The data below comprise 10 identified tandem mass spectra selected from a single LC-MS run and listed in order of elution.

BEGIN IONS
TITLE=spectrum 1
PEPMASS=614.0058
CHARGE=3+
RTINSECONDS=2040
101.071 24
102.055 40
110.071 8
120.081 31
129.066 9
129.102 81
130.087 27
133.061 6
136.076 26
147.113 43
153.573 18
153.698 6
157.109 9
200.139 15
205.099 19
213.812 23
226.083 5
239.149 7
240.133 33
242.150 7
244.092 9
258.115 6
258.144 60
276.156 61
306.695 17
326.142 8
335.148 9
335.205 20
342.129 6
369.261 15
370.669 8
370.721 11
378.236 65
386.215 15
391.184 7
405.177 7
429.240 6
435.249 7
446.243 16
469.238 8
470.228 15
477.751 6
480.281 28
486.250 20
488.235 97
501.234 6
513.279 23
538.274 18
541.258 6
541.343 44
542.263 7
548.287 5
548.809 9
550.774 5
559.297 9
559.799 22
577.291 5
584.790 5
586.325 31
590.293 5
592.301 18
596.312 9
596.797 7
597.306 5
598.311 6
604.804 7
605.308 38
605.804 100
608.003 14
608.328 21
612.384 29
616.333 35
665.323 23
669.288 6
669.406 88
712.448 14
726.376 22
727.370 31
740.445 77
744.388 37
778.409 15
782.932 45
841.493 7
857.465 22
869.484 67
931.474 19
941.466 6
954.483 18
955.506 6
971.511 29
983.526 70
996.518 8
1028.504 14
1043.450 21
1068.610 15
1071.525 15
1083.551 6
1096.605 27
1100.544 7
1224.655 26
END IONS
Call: RIVTAAGAENIQKPDEK (high, 99%)
Precursor error: +5.7 ppm | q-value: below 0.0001 | Neutral mass: 1838.996 Da
Peak labels: 605.804: y11-H2O++, 488.235: y4, 669.406: b7, 129.102: y1-H2O, 740.445: b8, 983.526: b10, 869.484: b9, 276.156: y2, 258.144: y2-H2O, 782.932: b15++, 541.343: b5, 147.113: y1, 102.055: imm E, 744.388: y6, 616.333: y5, 727.370: y6-NH3, 971.511: y8, 612.384: b6, 1096.605: b11, 130.087: y1-NH3, 1224.655: b12, 101.071: imm Q, 726.376: y6-H2O, 857.465: y7, 608.328: prec-NH3+++, 335.205: b7++, 954.483: y8-NH3, 306.695: b6++, 1068.610: a11, 470.228: y4-H2O, 369.261: b3, 608.003: prec-H2O+++, 712.448: a8, 370.721: b8++, 129.066: int. AG, 244.092: int. EN, 548.809: b11++, 469.238: int. QKPD, 542.263: y9-NH3++, 1100.544: y9, 435.249: b9++, 841.493: a9, 242.150: int. IQ, 391.184: y3, 1083.551: y9-NH3, 598.311: y5-H2O, 429.240: y7++, 342.129: int. PDE, 477.751: y8-NH3++, 550.774: y9++, 226.083: int. EN-H2O, 577.291: y10-H2O++

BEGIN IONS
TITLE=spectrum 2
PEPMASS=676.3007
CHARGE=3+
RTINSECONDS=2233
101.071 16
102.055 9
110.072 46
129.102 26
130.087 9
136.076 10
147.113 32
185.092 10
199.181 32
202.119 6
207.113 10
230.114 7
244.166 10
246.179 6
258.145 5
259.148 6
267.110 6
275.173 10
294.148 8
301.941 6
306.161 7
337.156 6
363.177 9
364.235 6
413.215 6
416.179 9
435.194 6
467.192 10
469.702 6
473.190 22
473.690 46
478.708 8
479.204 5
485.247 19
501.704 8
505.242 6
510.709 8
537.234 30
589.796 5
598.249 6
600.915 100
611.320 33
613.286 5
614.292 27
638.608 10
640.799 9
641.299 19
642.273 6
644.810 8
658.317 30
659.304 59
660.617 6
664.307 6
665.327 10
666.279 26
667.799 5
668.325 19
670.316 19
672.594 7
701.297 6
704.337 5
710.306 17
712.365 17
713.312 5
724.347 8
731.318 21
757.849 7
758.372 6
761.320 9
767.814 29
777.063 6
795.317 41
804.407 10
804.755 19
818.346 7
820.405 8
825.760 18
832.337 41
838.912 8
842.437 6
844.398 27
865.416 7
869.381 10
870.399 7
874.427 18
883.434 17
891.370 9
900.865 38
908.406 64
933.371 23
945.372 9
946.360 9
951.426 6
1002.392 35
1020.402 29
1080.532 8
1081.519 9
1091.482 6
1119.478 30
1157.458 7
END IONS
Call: IIHEDGYSEEECRQYR (fairly high, 90%)
Precursor error: -2.4 ppm | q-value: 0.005 | Neutral mass: 2025.880 Da
Peak labels: 600.915: y14+++, 110.072: imm H, 832.337: y13++, 900.865: y14++, 199.181: a2, 767.814: y12++, 710.306: y11++, 101.071: imm Q, 136.076: imm Y, 638.608: y15+++, 665.327: b6, 102.055: imm E, 363.177: y5++, 701.297: y11-H2O++, 364.235: b3

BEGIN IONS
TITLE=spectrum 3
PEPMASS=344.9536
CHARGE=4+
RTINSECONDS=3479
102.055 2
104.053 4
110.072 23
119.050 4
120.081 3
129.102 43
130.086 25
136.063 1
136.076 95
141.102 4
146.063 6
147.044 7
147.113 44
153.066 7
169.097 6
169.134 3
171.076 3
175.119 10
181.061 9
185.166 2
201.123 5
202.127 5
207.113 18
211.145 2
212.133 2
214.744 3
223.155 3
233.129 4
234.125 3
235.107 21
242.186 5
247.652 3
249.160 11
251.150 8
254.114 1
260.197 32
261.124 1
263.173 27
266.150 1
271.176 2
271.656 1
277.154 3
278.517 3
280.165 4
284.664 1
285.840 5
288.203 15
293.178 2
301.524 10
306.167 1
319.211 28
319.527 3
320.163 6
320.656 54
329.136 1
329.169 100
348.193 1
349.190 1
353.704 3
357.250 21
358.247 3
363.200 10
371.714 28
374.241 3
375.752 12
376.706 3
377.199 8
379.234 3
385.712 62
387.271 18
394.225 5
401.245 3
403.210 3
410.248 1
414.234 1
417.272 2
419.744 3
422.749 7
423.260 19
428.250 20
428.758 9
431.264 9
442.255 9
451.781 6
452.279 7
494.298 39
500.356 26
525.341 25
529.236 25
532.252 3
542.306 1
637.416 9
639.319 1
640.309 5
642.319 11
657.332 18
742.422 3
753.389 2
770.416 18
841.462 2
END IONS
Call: KGERADLIAYLK (high, 99%)
Precursor error: +2.1 ppm | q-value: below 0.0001 | Neutral mass: 1375.785 Da
Peak labels: 329.169: b6++, 136.076: imm Y, 385.712: b7++, 320.656: b6-NH3++, 147.113: y1, 129.102: y1-H2O, 494.298: y4, 260.197: y2, 130.086: y1-NH3, 235.107: int. AY, 423.260: y3, 657.332: b6, 770.416: b7, 207.113: int. AY-CO, 249.160: int. YL-CO, 442.255: b8++, 377.199: b7-NH3++, 320.163: b6-H2O++, 169.097: b2-NH3, 640.309: b6-NH3, 242.186: y2-H2O, 742.422: a7, 247.652: y4++, 277.154: int. YL, 376.706: b7-H2O++, 753.389: b7-NH3, 212.133: y3++, 102.055: imm E, 639.319: b6-H2O, 271.656: b5++, 348.193: int. IAY, 542.306: b5

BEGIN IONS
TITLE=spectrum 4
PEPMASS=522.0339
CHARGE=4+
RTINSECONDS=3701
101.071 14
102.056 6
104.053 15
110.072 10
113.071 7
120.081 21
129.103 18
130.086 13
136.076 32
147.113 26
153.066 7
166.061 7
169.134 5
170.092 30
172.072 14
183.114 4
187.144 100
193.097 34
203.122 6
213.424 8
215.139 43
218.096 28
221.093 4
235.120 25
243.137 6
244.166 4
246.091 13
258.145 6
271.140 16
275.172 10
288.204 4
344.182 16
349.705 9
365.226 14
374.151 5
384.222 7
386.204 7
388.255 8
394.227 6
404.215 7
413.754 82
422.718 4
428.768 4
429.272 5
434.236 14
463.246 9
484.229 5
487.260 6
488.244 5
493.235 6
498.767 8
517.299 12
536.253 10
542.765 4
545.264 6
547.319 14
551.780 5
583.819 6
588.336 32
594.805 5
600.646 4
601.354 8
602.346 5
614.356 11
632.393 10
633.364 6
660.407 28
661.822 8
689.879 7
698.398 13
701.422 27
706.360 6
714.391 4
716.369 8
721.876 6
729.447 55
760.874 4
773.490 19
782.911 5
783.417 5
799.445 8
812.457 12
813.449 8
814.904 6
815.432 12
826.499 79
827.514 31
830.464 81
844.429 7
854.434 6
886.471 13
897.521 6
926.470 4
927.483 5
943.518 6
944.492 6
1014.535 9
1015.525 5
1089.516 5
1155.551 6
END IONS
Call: NMQTSGRLSNVAPPCILRK (high, 99%)
Precursor error: +3.9 ppm | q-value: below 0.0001 | Neutral mass: 2084.106 Da
Peak labels: 413.754: y7++, 826.499: y7, 729.447: y6, 218.096: a2, 147.113: y1, 129.103: y1-H2O, 104.053: imm M, 365.226: y6++, 101.071: imm Q, 547.319: y10-NH3++, 246.091: b2, 130.086: y1-NH3, 632.393: y5, 536.253: b10-H2O++, 545.264: b10++, 897.521: y8, 374.151: b3, 594.805: b11++, 1089.516: b10, 488.244: b9++
Looks chimeric with: TLEIALEQK/2 at m/z 522.80, with 215.139: b2, 275.172: y2, 344.182: b3, 404.215: y3, 517.299: y4, 588.336: y5, 701.422: y6, 830.464: y7

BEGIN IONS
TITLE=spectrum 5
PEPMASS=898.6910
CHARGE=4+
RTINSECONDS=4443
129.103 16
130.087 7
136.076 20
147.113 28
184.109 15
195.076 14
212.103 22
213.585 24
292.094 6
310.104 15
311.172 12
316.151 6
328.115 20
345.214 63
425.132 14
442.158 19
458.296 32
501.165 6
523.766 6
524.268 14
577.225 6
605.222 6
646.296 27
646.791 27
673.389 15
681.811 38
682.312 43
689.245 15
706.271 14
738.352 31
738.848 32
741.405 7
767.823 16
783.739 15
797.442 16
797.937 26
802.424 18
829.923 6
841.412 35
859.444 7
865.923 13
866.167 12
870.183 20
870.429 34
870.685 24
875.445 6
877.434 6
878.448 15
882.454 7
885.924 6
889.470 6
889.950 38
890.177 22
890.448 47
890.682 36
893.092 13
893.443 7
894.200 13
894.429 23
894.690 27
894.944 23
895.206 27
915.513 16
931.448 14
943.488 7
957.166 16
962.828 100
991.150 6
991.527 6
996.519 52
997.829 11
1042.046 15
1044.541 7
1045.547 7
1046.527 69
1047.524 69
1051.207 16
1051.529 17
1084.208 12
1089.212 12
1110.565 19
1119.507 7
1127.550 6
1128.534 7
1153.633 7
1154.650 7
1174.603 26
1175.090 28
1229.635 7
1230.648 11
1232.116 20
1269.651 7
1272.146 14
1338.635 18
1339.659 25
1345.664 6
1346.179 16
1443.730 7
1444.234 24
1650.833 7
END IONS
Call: NPDDYTPVNIDGAHAQRVGDVQGQELESQLPTK (high, 99%)
Precursor error: +3.1 ppm | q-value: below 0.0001 | Neutral mass: 3590.735 Da
Peak labels: 962.828: y27+++, 345.214: y3, 996.519: y28+++, 870.429: y32++++ 13C, 458.296: y4, 147.113: y1, 1174.603: y22++, 870.685: y32++++ 13C2, 894.429: prec-NH3++++, 212.103: b2, 136.076: imm Y, 870.183: y32++++, 328.115: int. PDD, 1232.116: y23++, 442.158: b4, 1110.565: y20++, 802.424: y7, 129.103: y1-H2O, 915.513: y8, 184.109: a2, 673.389: y6, 689.245: b6-NH3, 1042.046: y19++, 310.104: b3-NH3, 425.132: b4-NH3, 195.076: b2-NH3, 706.271: b6, 893.092: b25+++, 894.200: prec-H2O++++, 1089.212: y30+++, 311.172: int. PVN, 130.087: y1-NH3, 1229.635: y11, 1443.730: y27++, 1045.547: y9 13C, 859.444: y24+++, 1044.541: y9, 1345.664: y25++, 577.225: a5, 605.222: b5, 1127.550: y31+++

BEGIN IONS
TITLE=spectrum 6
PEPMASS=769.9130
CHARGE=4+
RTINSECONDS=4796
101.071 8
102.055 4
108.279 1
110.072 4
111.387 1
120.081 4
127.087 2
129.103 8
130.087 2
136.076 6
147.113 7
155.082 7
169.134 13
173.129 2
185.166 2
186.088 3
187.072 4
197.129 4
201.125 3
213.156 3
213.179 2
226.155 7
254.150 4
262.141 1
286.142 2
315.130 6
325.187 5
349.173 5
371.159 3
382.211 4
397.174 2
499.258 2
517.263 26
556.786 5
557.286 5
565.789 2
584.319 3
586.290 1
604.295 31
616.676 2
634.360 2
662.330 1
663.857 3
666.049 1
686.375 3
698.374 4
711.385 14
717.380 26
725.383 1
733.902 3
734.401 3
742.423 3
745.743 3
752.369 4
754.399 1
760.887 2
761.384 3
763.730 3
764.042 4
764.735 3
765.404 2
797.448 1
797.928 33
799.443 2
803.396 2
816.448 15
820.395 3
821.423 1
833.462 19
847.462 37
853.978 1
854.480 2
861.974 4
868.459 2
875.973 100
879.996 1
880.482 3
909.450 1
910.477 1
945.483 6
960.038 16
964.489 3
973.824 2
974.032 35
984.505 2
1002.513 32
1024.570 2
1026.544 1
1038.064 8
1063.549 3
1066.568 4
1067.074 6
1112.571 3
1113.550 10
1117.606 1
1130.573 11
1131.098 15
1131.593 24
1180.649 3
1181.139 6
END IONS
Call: GLERPQTWGRLTAAGVGPVQGEVLSPASDK (high, 98%)
Precursor error: +4.1 ppm | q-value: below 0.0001 | Neutral mass: 3075.623 Da
Peak labels: 875.973: b17++, 847.462: b16++, 974.032: b19++, 797.928: b15++, 1002.513: y10, 604.295: y6, 717.380: y7, 517.263: y5, 1131.593: b22++ 13C, 1131.098: b22++, 816.448: y8, 711.385: b21+++, 169.134: int. PV-CO, 1130.573: y11, 1113.550: y11-NH3, 1038.064: b20++, 129.103: y1-H2O, 101.071: imm Q, 147.113: y1, 155.082: int. GP, 945.483: y9, 1067.074: b21++ 13C, 315.130: int. QGE, 557.286: y11-H2O++ 13C, 556.786: y11-H2O++, 325.187: int. PVQ, 349.173: y3, 382.211: int. GPVQ, 187.072: int. GE, 254.150: int. VGP, 102.055: imm E, 698.374: b12++, 1066.568: b21++, 197.129: int. PV, 186.088: int. QG, 734.401: b13++ 13C, 201.125: int. LS, 584.319: b17+++, 663.857: y13++, 371.159: int. PASD, 1112.571: y11-H2O, 733.902: b13++, 984.505: y10-H2O, 499.258: y5-H2O, 130.087: y1-NH3, 173.129: int. LS-CO, 286.142: int. GEV, 765.404: prec-H2O++++, 616.676: b18+++, 127.087: int. GP-CO, 565.789: y11++, 262.141: y2, 586.290: y6-H2O, 754.399: b22+++, 725.383: b13-NH3++

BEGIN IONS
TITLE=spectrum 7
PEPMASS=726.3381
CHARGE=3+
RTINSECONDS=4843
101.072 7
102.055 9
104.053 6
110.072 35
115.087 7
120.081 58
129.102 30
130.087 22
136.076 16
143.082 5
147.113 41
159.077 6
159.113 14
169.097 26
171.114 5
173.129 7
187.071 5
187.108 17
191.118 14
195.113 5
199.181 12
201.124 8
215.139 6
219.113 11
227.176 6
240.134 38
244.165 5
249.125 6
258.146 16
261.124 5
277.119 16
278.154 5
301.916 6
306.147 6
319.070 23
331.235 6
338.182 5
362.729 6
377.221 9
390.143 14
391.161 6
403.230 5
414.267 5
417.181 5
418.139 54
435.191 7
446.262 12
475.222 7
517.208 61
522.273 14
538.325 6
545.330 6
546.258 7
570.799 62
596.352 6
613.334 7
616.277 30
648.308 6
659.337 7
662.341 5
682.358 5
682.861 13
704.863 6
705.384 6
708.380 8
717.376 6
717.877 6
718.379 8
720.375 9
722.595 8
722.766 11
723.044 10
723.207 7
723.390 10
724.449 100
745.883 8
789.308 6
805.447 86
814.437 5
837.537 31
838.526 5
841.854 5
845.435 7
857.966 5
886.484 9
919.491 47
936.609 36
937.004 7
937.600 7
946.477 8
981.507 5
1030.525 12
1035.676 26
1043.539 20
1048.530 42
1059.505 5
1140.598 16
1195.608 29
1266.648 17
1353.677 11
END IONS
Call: AAGEECPMFTPPGGETVEQVK (fairly high, 90%)
Precursor error: +5.0 ppm | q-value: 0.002 | Neutral mass: 2175.992 Da
Peak labels: 570.799: y11++, 120.081: imm F, 147.113: y1, 129.102: y1-H2O, 130.087: y1-NH3, 1043.539: y10, 1140.598: y11, 522.273: y10++, 102.055: imm E, 946.477: y9, 115.087: a2, 101.072: imm Q, 104.053: imm M, 814.437: y7-H2O, 143.082: b2

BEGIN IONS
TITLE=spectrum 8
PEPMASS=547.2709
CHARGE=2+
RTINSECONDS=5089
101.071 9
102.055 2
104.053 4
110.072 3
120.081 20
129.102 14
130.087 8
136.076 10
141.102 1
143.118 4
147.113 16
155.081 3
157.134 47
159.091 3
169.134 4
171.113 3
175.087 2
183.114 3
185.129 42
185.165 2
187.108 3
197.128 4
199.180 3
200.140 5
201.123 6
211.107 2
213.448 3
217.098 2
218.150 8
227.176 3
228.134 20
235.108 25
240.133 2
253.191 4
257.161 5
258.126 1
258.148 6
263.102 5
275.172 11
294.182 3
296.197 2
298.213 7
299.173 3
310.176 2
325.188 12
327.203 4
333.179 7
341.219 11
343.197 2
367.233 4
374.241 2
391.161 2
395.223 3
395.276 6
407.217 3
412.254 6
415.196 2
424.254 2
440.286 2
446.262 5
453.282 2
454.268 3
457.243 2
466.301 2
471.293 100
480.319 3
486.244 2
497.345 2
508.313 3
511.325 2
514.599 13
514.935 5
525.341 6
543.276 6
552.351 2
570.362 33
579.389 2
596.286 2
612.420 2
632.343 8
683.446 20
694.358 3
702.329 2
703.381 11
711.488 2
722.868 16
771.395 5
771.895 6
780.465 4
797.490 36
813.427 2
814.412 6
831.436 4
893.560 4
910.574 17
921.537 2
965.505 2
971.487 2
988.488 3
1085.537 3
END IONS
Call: DFQAWLDAK (high, 99%)
Precursor error: +3.0 ppm | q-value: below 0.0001 | Neutral mass: 1092.527 Da
Peak labels: 235.108: a2, 120.081: imm F, 147.113: y1, 129.102: y1-H2O, 703.381: y6, 101.071: imm Q, 218.150: y2, 130.087: y1-NH3, 632.343: y5, 333.179: y3, 201.123: y2-NH3, 814.412: y7-NH3, 263.102: b2, 200.140: y2-H2O, 446.262: y4, 831.436: y7, 159.091: imm W, 407.217: y7-H2O++, 391.161: b3, 813.427: y7-H2O
Looks chimeric with: ALLNLVPVQK/2 at m/z 547.85, with 185.129: b2, 275.172: y2, 298.213: b3, 374.241: y3, 412.254: b4, 471.293: y4, 525.341: b5, 570.362: y5, 683.446: y6, 797.490: y7, 910.574: y8

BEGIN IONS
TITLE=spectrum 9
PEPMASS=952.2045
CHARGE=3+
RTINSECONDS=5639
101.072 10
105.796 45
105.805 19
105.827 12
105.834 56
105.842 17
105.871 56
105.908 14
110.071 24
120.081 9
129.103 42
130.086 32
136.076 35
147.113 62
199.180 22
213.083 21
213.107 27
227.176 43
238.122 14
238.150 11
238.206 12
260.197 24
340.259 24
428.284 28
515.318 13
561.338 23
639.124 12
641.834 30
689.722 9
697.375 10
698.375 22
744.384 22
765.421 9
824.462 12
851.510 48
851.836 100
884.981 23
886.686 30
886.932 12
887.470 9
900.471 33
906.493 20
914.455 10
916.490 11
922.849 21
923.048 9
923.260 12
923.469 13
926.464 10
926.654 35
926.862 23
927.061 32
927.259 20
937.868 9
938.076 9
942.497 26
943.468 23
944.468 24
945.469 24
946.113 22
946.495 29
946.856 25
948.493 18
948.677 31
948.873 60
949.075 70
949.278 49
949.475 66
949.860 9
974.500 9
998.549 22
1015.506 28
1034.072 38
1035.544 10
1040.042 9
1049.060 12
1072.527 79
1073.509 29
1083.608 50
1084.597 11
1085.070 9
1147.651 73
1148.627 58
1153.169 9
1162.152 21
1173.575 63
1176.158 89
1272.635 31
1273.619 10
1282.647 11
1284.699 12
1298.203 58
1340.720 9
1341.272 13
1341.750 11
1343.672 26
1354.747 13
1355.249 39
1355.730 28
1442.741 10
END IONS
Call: AAYQVAALPRGSRVEIEAIAVQGPFIK (fairly high, 90%)
Precursor error: +1.8 ppm | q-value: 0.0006 | Neutral mass: 2853.592 Da
Peak labels: 1176.158: b23++, 1147.651: b22++, 147.113: y1, 1298.203: b25++, 1083.608: b21++, 129.103: y1-H2O, 1355.249: b26++ 13C, 1034.072: b20++, 136.076: imm Y, 130.086: y1-NH3, 260.197: y2, 561.338: y5, 998.549: b19++, 906.493: b17++, 1354.747: b26++, 1341.750: b13, 101.072: imm Q, 1153.169: y22-NH3++, 120.081: imm F

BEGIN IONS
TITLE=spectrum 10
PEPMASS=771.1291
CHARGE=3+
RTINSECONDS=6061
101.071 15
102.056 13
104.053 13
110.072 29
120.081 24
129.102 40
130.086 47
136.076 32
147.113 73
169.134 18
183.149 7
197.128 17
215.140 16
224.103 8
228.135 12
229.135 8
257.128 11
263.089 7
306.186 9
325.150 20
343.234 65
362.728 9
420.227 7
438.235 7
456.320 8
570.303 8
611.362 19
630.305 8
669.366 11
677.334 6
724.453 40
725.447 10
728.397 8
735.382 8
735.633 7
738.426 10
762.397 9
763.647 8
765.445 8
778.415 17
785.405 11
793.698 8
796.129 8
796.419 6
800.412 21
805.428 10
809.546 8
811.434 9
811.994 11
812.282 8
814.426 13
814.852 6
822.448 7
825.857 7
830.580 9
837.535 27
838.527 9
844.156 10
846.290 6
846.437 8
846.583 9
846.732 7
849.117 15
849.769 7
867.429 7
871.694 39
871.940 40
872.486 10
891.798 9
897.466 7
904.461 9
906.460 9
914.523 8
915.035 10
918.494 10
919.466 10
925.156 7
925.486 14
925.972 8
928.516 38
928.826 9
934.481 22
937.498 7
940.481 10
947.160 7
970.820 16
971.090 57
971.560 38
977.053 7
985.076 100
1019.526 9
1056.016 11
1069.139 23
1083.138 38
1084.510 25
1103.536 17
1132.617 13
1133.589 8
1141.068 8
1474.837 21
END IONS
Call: NRVLQIIPYEFNRVIIPVK (fairly high, 90%)
Precursor error: +3.4 ppm | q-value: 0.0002 | Neutral mass: 2310.365 Da
Peak labels: 985.076: b16++, 147.113: y1, 343.234: y3, 130.086: y1-NH3, 724.453: b6, 129.102: y1-H2O, 928.516: b15++, 1083.138: b18++, 136.076: imm Y, 837.535: b7, 120.081: imm F, 1474.837: y12, 611.362: b5, 101.071: imm Q, 102.056: imm E, 915.035: y15++, 362.728: b6++, 306.186: b5++, 456.320: y4, 765.445: prec-NH3+++, 822.448: b13++

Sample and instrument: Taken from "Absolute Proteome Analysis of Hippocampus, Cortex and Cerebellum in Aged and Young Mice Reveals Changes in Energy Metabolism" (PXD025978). The sample comes from Mus musculus. Brain regions lysed in SDS; MED FASP digestion with LysC then trypsin without cysteine alkylation; LC-MS/MS on Q Exactive HF; MaxQuant analysis with total protein approach quantification. Recorded for this sample: strain: C57BL/10J; extract: SDS lysate, MED FASP LysC and trypsin digest. The enzyme used for digestion was trypsin. Data were collected with HCD fragmentation on Q Exactive HF.